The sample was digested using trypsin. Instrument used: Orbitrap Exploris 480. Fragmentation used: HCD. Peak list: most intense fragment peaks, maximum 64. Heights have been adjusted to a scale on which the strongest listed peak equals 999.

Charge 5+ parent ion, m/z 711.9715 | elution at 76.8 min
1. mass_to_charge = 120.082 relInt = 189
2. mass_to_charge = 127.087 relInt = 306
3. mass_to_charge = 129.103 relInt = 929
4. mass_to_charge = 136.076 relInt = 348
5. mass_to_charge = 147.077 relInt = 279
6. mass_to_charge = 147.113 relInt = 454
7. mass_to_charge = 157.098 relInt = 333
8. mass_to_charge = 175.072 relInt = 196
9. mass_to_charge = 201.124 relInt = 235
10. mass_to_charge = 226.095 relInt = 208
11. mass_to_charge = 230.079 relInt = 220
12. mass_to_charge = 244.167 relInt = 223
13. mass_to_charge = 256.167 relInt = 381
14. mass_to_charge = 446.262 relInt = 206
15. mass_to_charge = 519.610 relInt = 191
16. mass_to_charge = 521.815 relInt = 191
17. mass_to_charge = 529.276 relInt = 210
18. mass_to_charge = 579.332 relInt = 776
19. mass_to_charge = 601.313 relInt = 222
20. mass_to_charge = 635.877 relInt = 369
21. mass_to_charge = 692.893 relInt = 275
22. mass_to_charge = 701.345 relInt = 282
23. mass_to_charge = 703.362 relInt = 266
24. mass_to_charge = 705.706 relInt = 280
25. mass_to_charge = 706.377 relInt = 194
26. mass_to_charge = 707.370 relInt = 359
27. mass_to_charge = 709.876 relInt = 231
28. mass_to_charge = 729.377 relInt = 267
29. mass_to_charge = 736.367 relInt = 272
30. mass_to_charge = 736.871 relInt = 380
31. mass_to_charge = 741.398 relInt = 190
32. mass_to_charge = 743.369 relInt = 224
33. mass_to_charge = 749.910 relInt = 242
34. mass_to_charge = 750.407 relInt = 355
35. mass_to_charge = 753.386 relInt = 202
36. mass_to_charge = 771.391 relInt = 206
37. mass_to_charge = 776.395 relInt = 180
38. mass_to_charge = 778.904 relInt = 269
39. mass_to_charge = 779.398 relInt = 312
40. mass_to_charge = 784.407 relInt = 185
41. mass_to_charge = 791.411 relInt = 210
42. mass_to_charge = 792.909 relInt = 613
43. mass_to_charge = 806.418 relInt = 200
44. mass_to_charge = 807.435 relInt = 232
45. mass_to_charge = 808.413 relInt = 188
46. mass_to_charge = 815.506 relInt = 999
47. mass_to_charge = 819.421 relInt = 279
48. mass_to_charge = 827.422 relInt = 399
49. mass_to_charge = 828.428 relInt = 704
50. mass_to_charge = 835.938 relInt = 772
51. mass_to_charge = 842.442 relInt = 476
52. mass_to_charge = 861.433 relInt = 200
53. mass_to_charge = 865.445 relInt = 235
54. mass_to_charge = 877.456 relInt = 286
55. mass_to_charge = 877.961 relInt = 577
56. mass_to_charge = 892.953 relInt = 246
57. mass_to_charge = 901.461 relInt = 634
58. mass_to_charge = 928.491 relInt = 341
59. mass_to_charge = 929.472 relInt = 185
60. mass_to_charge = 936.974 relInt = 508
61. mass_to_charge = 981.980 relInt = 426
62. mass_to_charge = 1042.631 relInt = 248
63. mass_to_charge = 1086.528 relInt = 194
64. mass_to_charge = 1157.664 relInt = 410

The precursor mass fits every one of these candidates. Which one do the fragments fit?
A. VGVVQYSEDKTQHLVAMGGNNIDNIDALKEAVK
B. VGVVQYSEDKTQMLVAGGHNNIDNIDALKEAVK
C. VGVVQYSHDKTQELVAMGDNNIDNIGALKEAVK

Best fit: C

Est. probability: 99%
Matched peaks:
| m/z | ion |
|---|---|
| 129.103 | a2 |
| 136.076 | Imm-Y |
| 147.113 | y1 |
| 157.098 | b2 |
| 230.079 | int DN |
| 256.167 | b3 |
| 446.262 | y4 |
| 521.815 | y10²⁺ |
| 579.332 | y11²⁺ |
| 601.313 | y17³⁺ |
| 635.877 | y12²⁺ |
| 692.893 | y13²⁺ |
| 736.367 | b13²⁺ |
| 736.871 | b13²⁺ iso1 |
| 741.398 | y14-NH3²⁺ |
| 749.910 | y14²⁺ |
| 750.407 | y14²⁺ iso1 |
| 792.909 | b14²⁺ |
| 807.435 | y15²⁺ |
| 815.506 | y8 |
| 827.422 | y16-NH3²⁺ |
| 835.938 | y16²⁺ |
| 842.442 | b15²⁺ |
| 877.961 | b16²⁺ |
| 892.953 | y17-NH3²⁺ |
| 901.461 | y17²⁺ |
| 936.974 | y18²⁺ |
| 1042.631 | y10 |
| 1086.528 | b20²⁺ |
| 1157.664 | y11 |